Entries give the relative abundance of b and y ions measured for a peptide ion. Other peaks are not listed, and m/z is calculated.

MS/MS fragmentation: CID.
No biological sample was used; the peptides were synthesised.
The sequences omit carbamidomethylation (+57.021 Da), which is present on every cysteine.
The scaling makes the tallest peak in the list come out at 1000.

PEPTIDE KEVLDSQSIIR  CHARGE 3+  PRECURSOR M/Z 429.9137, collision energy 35
288.203 -> 400 = y2 | 400.711 -> 200 = b7++ | 401.287 -> 600 = y3 | 488.319 -> 1000 = y4 | 585.324 -> 200 = b5

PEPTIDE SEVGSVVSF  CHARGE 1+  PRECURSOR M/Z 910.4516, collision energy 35
316.150 -> 56 = b3 | 352.187 -> 28 = y3 | 373.172 -> 99 = b4 | 451.255 -> 42 = y4 | 460.204 -> 85 = b5
538.287 -> 28 = y5 | 559.272 -> 591 = b6 | 595.309 -> 197 = y6 | 658.341 -> 1000 = b7 | 694.377 -> 465 = y7
745.373 -> 831 = b8

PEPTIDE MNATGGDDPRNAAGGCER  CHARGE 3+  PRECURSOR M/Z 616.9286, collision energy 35
246.091 -> 40 = b2 | 317.128 -> 30 = b3 | 418.175 -> 20 = b4 | 544.257 -> 1000 = y10++ | 578.235 -> 30 = y5
600.757 -> 20 = b12++ | 601.770 -> 30 = y11++ | 636.275 -> 20 = b13++ | 649.272 -> 30 = y6 | 659.284 -> 10 = y12++
687.794 -> 60 = y13++ | 716.305 -> 290 = y14++ | 762.272 -> 200 = b8 | 766.829 -> 250 = y15++ | 802.348 -> 270 = y16++
859.325 -> 90 = b9

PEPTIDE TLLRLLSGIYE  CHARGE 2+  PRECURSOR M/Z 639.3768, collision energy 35
311.124 -> 580 = y2 | 424.208 -> 20 = y3 | 481.229 -> 100 = y4 | 484.324 -> 90 = b4 | 532.311 -> 40 = y9++
565.850 -> 320 = b10++ | 568.261 -> 270 = y5 | 588.853 -> 40 = y10++ | 597.408 -> 40 = b5 | 681.345 -> 20 = y6
710.492 -> 370 = b6 | 794.429 -> 20 = y7 | 797.524 -> 230 = b7 | 854.546 -> 50 = b8 | 950.531 -> 30 = y8
967.630 -> 1000 = b9 | 1063.615 -> 50 = y9 | 1130.693 -> 110 = b10

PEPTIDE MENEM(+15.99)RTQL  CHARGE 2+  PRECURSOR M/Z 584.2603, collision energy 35
260.160 -> 40 = y2 | 261.090 -> 120 = b2 | 361.208 -> 50 = y3 | 375.133 -> 50 = b3 | 404.160 -> 10 = b6++
454.684 -> 210 = b7++ | 504.176 -> 120 = b4 | 517.309 -> 150 = y4 | 518.713 -> 1000 = b8++ | 651.211 -> 50 = b5
664.345 -> 150 = y5 | 793.387 -> 100 = y6 | 807.312 -> 100 = b6 | 907.430 -> 310 = y7 | 908.360 -> 280 = b7
1036.473 -> 50 = y8

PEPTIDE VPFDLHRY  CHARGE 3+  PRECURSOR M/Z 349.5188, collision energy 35
197.128 -> 30 = b2 | 294.666 -> 290 = y4++ | 425.714 -> 180 = y6++ | 459.224 -> 130 = b4 | 474.240 -> 1000 = y7++
475.241 -> 560 = y3

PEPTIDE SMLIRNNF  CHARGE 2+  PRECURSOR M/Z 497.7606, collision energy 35
166.086 -> 80 = y1 | 219.080 -> 460 = b2 | 280.129 -> 30 = y2 | 301.178 -> 130 = b5++ | 332.164 -> 400 = b3
388.724 -> 500 = y6++ | 394.172 -> 60 = y3 | 415.221 -> 320 = b7++ | 445.248 -> 320 = b4 | 454.245 -> 110 = y7++
550.273 -> 530 = y4 | 601.349 -> 90 = b5 | 663.357 -> 610 = y5 | 715.392 -> 40 = b6 | 776.441 -> 1000 = y6
829.435 -> 180 = b7

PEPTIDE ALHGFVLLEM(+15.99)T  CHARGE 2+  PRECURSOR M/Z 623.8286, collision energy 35
185.128 -> 10 = b2 | 267.101 -> 180 = y2 | 322.187 -> 40 = b3 | 369.719 -> 20 = b7++ | 379.209 -> 30 = b4
396.144 -> 290 = y3 | 426.261 -> 20 = b8++ | 490.782 -> 230 = b9++ | 509.228 -> 300 = y4 | 526.277 -> 130 = b5
531.768 -> 30 = y9++ | 564.299 -> 850 = b10++ | 588.310 -> 80 = y10++ | 721.380 -> 70 = y6 | 738.430 -> 680 = b7
851.514 -> 1000 = b8 | 925.470 -> 20 = y8 | 980.556 -> 650 = b9 | 1127.592 -> 50 = b10

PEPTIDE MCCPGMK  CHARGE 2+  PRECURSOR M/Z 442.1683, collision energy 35
147.113 -> 20 = y1 | 278.153 -> 10 = y2 | 292.078 -> 350 = b2 | 335.175 -> 20 = y3 | 376.648 -> 220 = y6++
432.228 -> 250 = y4 | 452.109 -> 70 = b3 | 592.258 -> 1000 = y5 | 606.183 -> 20 = b5 | 737.224 -> 60 = b6
752.289 -> 550 = y6

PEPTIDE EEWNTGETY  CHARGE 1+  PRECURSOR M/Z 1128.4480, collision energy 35
412.171 -> 27 = y3 | 469.193 -> 27 = y4 | 559.215 -> 123 = b4 | 570.241 -> 301 = y5 | 660.262 -> 260 = b5
684.284 -> 343 = y6 | 717.284 -> 110 = b6 | 846.326 -> 658 = b7 | 870.363 -> 877 = y7 | 947.374 -> 1000 = b8
999.405 -> 137 = y8

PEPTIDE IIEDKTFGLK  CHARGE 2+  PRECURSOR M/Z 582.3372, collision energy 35
227.175 -> 130 = b2 | 317.218 -> 20 = y3 | 356.218 -> 40 = b3 | 404.732 -> 20 = y7++ | 464.287 -> 40 = y4
469.253 -> 270 = y8++ | 471.245 -> 40 = b4 | 525.795 -> 520 = y9++ | 565.334 -> 130 = y5 | 599.340 -> 20 = b5
693.429 -> 160 = y6 | 700.388 -> 20 = b6 | 808.456 -> 270 = y7 | 847.456 -> 20 = b7 | 904.477 -> 40 = b8
937.499 -> 1000 = y8 | 1017.562 -> 90 = b9 | 1050.583 -> 40 = y9

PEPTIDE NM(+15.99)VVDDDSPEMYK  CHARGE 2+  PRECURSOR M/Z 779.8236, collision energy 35
262.086 -> 280 = b2 | 310.176 -> 90 = y2 | 361.154 -> 350 = b3 | 441.217 -> 70 = y3 | 460.222 -> 210 = b4
570.259 -> 30 = y4 | 575.249 -> 80 = b5 | 599.750 -> 30 = y10++ | 649.284 -> 20 = y11++ | 667.312 -> 340 = y5
690.276 -> 100 = b6 | 722.802 -> 100 = y12++ | 754.344 -> 290 = y6 | 805.303 -> 130 = b7 | 869.371 -> 190 = y7
892.335 -> 120 = b8 | 984.398 -> 220 = y8 | 989.388 -> 70 = b9 | 1099.425 -> 1000 = y9 | 1118.431 -> 240 = b10
1198.493 -> 850 = y10 | 1249.471 -> 160 = b11 | 1297.562 -> 540 = y11 | 1412.534 -> 120 = b12 | 1444.597 -> 20 = y12

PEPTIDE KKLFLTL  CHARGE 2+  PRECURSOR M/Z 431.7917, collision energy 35
132.102 -> 170 = y1 | 233.150 -> 860 = y2 | 257.197 -> 60 = b2 | 315.721 -> 20 = b5++ | 346.234 -> 100 = y3
366.244 -> 760 = b6++ | 367.744 -> 40 = y6++ | 370.281 -> 170 = b3 | 493.302 -> 70 = y4 | 517.350 -> 220 = b4
606.386 -> 80 = y5 | 630.434 -> 1000 = b5 | 731.481 -> 590 = b6 | 734.481 -> 420 = y6

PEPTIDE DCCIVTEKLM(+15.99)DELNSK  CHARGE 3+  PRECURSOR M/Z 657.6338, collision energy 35
276.065 -> 80 = b2 | 436.096 -> 110 = b3 | 461.272 -> 20 = y4 | 483.234 -> 30 = y8++ | 547.282 -> 70 = y9++
549.180 -> 100 = b4 | 560.262 -> 20 = b9++ | 590.314 -> 80 = y5 | 611.803 -> 90 = y10++ | 633.780 -> 40 = b10++
648.248 -> 170 = b5 | 662.327 -> 20 = y11++ | 691.293 -> 30 = b11++ | 705.341 -> 70 = y6 | 711.861 -> 980 = y12++
749.296 -> 30 = b6 | 755.815 -> 20 = b12++ | 768.403 -> 510 = y13++ | 812.357 -> 20 = b13++ | 848.418 -> 1000 = y14++
852.377 -> 70 = y7 | 878.338 -> 20 = b7 | 912.894 -> 20 = b15++ | 928.434 -> 50 = y15++ | 965.461 -> 30 = y8
1006.433 -> 10 = b8